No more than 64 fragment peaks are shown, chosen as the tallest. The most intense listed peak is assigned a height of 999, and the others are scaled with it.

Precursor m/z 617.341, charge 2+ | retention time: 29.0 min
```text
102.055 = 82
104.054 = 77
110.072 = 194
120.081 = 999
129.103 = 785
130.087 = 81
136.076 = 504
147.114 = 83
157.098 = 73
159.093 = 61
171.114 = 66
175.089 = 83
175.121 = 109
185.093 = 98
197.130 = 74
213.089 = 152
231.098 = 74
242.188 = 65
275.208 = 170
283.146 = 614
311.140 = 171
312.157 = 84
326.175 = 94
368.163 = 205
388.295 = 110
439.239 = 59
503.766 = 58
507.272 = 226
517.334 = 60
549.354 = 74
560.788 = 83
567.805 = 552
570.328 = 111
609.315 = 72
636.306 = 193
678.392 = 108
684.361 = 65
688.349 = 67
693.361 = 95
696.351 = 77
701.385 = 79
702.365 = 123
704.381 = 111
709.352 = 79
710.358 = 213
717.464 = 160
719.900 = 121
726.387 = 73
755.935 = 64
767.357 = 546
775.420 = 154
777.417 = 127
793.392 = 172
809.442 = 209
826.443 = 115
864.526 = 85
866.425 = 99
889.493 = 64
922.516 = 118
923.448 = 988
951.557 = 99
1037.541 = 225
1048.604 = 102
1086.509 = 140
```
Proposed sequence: VPDLMEFVRK
Confidence: 0.99
Theoretical neutral mass: 1232.6587 Da
Matched intensity: 32%
Bond coverage: 7 of 9
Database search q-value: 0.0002
Protein match: Riboflavin biosynthesis protein RibBA (ribBA, A0A8S0WGE8)
Residues whose order the peaks leave open: F7-R9
Identified fragments: 102.055 = immonium E, 104.054 = immonium M, 120.081 = immonium F, 129.103 = y1-H2O, 130.087 = y1-NH3, 147.114 = y1, 197.130 = b2, 312.157 = b3, 326.175 = internal-PDL, 549.354 = y4, 567.805 = y9 2+, 678.392 = y5, 809.442 = y6, 922.516 = y7, 1037.541 = y8
Probable co-eluting peptide: FYGVMEGQFR [z=2] - 175.121 = y1, 311.140 = b2, 368.163 = b3, 507.272 = y4, 767.357 = y6, 866.425 = y7, 923.448 = y8, 1086.509 = y9

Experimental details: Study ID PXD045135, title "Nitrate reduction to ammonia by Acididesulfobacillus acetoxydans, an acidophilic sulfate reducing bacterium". The biological source of the sample is Acididesulfobacillus acetoxydans. Sample details: strain: DSM 29876; material: cells; medium: anoxic basal medium with glycerol and yeast extract; time: mid-exponential phase; treatment: sulfate as electron acceptor (20 mM sulfate). The digesting enzyme was trypsin. Precursors were fragmented using HCD; instrument: Orbitrap Exploris 480.